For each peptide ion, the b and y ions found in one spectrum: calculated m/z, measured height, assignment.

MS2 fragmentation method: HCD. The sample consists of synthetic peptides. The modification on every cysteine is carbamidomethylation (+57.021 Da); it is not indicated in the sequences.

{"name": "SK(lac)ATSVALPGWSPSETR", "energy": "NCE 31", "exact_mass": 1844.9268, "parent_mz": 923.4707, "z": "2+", "mz": [175.119, 276.167, 288.155, 359.193, 460.240, 492.241, 547.272, 565.285, 589.294, 629.327, 676.326, 717.378, 836.415, 862.405, 919.427, 1016.480, 1129.564, 1200.601, 1386.701, 1487.749, 1558.786, 1671.822], "intensity": [437, 121, 301, 185, 171, 46, 36, 38, 125, 13, 102, 8, 5, 5, 43, 999, 148, 215, 25, 42, 33, 5], "assignment": ["y1", "y2", "b2", "b3", "b4", "y4", "b5", "y10^2", "y5", "b12^2", "y6", "b7", "b16^2", "y7", "y8", "y9", "y10", "y11", "y13", "y14", "y15", "b16"]}

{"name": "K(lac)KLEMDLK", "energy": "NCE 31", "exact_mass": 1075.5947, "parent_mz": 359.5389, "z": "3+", "mz": [147.113, 165.113, 188.116, 221.655, 253.636, 260.197, 286.176, 329.218, 351.696, 375.224, 409.210, 438.747, 442.302, 506.264, 571.345, 635.307, 702.385, 748.391, 817.412, 876.486], "intensity": [785, 26, 27, 9, 56, 999, 214, 555, 66, 477, 135, 55, 275, 621, 257, 104, 66, 56, 62, 5], "assignment": ["y1", "b2^2", "y3^2", "b3^2", "y4^2", "y2", "b4^2", "b2", "b5^2", "y3", "b6^2", "y7^2", "b3", "y4", "b4", "y5", "b5", "y6", "b6", "y7"]}

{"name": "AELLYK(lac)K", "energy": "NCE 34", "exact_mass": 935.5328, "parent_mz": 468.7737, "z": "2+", "mz": [147.113, 201.087, 312.192, 314.171, 347.229, 395.721, 510.292, 623.376, 736.460, 865.503], "intensity": [160, 999, 41, 197, 883, 27, 933, 579, 539, 28], "assignment": ["y1", "b2", "y4^2", "b3", "y2", "b6^2", "y3", "y4", "y5", "y6"]}

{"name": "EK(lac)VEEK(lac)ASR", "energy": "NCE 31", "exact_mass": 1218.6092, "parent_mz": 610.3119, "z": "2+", "mz": [175.119, 262.151, 267.156, 330.166, 331.677, 333.188, 429.234, 445.733, 523.256, 533.304, 545.791, 662.347, 791.389, 887.436, 890.458, 958.473, 1045.505, 1090.574], "intensity": [185, 187, 1, 358, 2, 331, 109, 41, 33, 325, 33, 409, 999, 1, 978, 2, 1, 6], "assignment": ["y1", "y2", "y4^2", "b2", "y5^2", "y3", "b3", "y7^2", "b8^2", "y4", "y8^2", "y5", "y6", "b6", "y7", "b7", "b8", "y8"]}

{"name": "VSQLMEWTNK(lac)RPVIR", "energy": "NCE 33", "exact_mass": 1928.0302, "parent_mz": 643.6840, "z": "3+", "mz": [175.119, 187.108, 288.203, 315.166, 420.774, 428.250, 477.796, 484.324, 528.320, 559.291, 621.359, 645.313, 685.881, 751.401, 807.943, 871.972, 915.488], "intensity": [224, 53, 27, 87, 21, 28, 42, 93, 97, 14, 405, 39, 439, 999, 746, 237, 448], "assignment": ["y1", "b2", "y2", "b3", "y6^2", "b4", "y7^2", "y4", "y8^2", "b5", "y9^2", "b10^2", "y10^2", "y11^2", "y12^2", "y13^2", "y14^2"]}

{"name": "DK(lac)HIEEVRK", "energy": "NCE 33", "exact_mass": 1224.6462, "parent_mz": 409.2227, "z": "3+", "mz": [147.113, 303.214, 348.172, 402.282, 453.209, 455.759, 531.325, 660.367, 773.452], "intensity": [447, 343, 276, 528, 671, 561, 999, 808, 556], "assignment": ["y1", "y2", "b5^2", "y3", "b3", "y7^2", "y4", "y5", "y6"]}

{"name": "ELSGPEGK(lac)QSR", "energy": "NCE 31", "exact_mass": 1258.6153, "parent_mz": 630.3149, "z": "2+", "mz": [175.119, 243.134, 262.151, 324.177, 330.166, 387.187, 390.210, 437.225, 465.736, 484.240, 499.743, 509.252, 565.794, 647.347, 776.390, 873.442, 930.464, 998.479, 1017.496, 1085.511], "intensity": [999, 248, 358, 5, 43, 64, 169, 520, 188, 68, 4, 165, 155, 321, 89, 249, 194, 9, 458, 11], "assignment": ["y1", "b2", "y2", "y5^2", "b3", "b4", "y3", "y7^2", "y8^2", "b5", "b9^2", "y9^2", "y10^2", "y5", "y6", "y7", "y8", "b9", "y9", "b10"]}

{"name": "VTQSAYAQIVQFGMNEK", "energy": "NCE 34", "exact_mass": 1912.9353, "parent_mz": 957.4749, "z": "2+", "mz": [147.113, 201.123, 276.155, 329.182, 390.198, 416.214, 487.251, 521.239, 578.260, 721.352, 725.329, 849.410, 853.387, 952.456, 1065.540, 1193.598, 1264.635, 1427.699, 1498.736, 1585.768], "intensity": [515, 237, 105, 169, 378, 102, 168, 341, 998, 86, 999, 96, 608, 820, 428, 320, 534, 499, 173, 265], "assignment": ["y1", "b2", "y2", "b3", "y3", "b4", "b5", "y4", "y5", "b7", "y6", "b8", "y7", "y8", "y9", "y10", "y11", "y12", "y13", "y14"]}

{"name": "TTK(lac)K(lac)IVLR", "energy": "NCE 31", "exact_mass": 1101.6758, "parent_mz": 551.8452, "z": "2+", "mz": [203.103, 288.203, 302.171, 350.739, 387.271, 403.219, 450.797, 500.355, 501.321, 603.335, 700.472, 716.419, 815.487, 900.588, 1001.635], "intensity": [293, 291, 94, 11, 403, 91, 476, 739, 263, 122, 999, 32, 14, 805, 39], "assignment": ["b2", "y2", "b4^2", "y5^2", "y3", "b3", "y6^2", "y4", "y7^2", "b4", "y5", "b5", "b6", "y6", "y7"]}

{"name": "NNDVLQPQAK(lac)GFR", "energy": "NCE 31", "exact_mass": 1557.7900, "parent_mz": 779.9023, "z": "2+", "mz": [175.119, 229.093, 322.187, 344.120, 379.209, 438.240, 443.188, 556.273, 579.325, 650.362, 684.331, 778.421, 875.473, 980.480, 1003.532, 1116.616, 1215.684, 1330.711], "intensity": [46, 376, 12, 629, 66, 69, 271, 88, 47, 44, 15, 18, 999, 11, 354, 339, 57, 65], "assignment": ["y1", "b2", "y2", "b3", "y3", "y7^2", "b4", "b5", "y4", "y5", "b6", "y6", "y7", "b9", "y8", "y9", "y10", "y11"]}

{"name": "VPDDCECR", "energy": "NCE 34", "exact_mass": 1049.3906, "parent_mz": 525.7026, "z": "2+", "mz": [175.119, 197.128, 312.155, 427.182, 464.192], "intensity": [999, 267, 308, 196, 164], "assignment": ["y1", "b2", "b3", "b4", "y3"]}

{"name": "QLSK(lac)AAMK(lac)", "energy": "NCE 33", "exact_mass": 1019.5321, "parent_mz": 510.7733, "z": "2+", "mz": [219.134, 242.150, 329.182, 346.686, 350.174, 421.212, 492.249, 529.298, 692.365], "intensity": [174, 27, 358, 46, 250, 490, 200, 424, 999], "assignment": ["y1", "b2", "b3", "y5^2", "y2", "y3", "y4", "b4", "y5"]}

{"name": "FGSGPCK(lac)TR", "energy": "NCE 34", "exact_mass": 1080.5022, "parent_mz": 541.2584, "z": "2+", "mz": [175.119, 205.097, 276.167, 292.129, 349.151, 395.697, 467.724, 476.283, 790.388, 934.441], "intensity": [405, 400, 237, 75, 22, 999, 103, 285, 830, 486], "assignment": ["y1", "b2", "y2", "b3", "b4", "y6^2", "y8^2", "y3", "y6", "y8"]}